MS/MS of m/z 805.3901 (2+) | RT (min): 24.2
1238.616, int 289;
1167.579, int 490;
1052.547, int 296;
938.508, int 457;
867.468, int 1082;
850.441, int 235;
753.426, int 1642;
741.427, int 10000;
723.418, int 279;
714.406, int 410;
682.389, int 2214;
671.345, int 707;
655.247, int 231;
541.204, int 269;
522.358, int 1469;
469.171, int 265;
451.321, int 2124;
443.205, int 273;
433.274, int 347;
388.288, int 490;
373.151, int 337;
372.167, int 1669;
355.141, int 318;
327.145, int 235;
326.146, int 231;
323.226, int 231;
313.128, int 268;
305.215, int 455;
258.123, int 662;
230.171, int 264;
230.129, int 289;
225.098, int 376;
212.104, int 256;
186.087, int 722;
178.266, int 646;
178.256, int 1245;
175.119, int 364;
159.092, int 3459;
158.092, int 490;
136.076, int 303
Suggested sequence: NAWADNANAC[Carbamidomethyl]AK[TMTpro] (confidence 0.99)
Calculated mass: 1608.7639 Da
Precursor mass error: +1.1 ppm
Explained intensity: 54%
Backbone bonds with an ion: 10 of 11
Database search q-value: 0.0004
Organism: Mus musculus
Measured neutral mass: 1608.766 Da
Stretches of unproven order: N1-A2
Ions assigned: immonium W (159.092); y3 (682.389); y1 (451.321); b3 (372.167); y4 (753.426); y2 (522.358); y5 (867.468); b2 (186.087); internal AW (258.123); y8 (1167.579); a2 (158.092); y6 (938.508); cleaved tag (305.215); internal WAD (373.151); b3-NH3 (355.141); y7 (1052.547); internal AW-CO (230.129); y9 (1238.616); b4 (443.205); b5-NH3 (541.204); y5-NH3 (850.441); b6-NH3 (655.247)

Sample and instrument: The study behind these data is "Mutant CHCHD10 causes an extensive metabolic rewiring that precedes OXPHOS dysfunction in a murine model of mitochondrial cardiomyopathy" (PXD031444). The sample was sourced from Mus musculus. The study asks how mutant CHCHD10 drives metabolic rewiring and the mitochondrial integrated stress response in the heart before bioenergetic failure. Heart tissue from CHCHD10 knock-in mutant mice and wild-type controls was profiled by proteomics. Sample conditions: material: heart. The proteins had been digested by trypsin. The instrument in this experiment was Orbitrap Fusion Lumos; ions were fragmented by HCD.